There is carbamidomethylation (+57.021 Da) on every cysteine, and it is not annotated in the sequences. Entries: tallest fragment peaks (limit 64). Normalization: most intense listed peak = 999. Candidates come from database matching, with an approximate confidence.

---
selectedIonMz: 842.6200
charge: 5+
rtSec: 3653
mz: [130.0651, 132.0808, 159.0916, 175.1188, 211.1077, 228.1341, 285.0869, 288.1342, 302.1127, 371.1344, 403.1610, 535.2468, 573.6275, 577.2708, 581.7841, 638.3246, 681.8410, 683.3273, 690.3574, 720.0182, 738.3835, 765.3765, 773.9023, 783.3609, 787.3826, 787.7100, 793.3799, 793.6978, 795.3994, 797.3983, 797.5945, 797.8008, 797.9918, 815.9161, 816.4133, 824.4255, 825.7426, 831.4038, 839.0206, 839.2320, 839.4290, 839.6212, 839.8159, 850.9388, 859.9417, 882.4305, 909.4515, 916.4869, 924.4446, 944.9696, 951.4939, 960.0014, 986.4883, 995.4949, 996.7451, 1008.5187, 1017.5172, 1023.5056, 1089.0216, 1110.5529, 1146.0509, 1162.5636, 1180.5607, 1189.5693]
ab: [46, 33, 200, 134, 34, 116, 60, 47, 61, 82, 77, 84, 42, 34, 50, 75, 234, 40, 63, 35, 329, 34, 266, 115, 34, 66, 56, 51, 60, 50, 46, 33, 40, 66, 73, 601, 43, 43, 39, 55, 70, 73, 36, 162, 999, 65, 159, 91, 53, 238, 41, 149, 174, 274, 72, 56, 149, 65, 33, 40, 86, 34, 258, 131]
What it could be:
1. INPDHIGFYRVNYEVATWDSIATALSLNHKTFSSADR [0.99]
Modified residues: none; Chemical formula: C189H282N52O58; Monoisotopic mass: 4208.0716 Da; Cleavages seen: 20 of 36; Protein: Glutamyl aminopeptidase (ENPEP, Q07075); Measured neutral mass: 4208.064 Da; Stretches of unproven order: I1-N2, P3-H5, G7-Y13, E14-V15, N28-K30, T31-F32, S33-D36
Interpreted peaks:
y16++	859.9417
y15++	824.4255
y13++	738.3835
b17++	995.4949
y14++	773.9023
b20-H2O++	1180.5607
b16++	944.9696
y12++	681.8410
imm(W)	159.0916
b17-H2O++	986.4883
y16-H2O++	850.9388
b15++	909.4515
y19++	1017.5172
y18++	960.0014
y1	175.1188
b20++	1189.5693
b2	228.1341
y7	783.3609
y17++	916.4869
b19++	1146.0509
y5	535.2468
internal TWD	403.1610
y11++	638.3246
y15-NH3++ iso1	816.4133
y15-NH3++	815.9161
b6	690.3574
internal WD	302.1127
b13++	795.3994
b20+++	793.3799
y19-H2O++	1008.5187
y10++	581.7841
internal TW	288.1342
y16+++	573.6275
y18-NH3++	951.4939
y20++	1110.5529
parent-H2O^5	839.0206
y10	1162.5636
b2-NH3	211.1077
b5	577.2708

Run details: Biological source: Homo sapiens. The digest was prepared with trypsin. MS/MS fragmentation: HCD.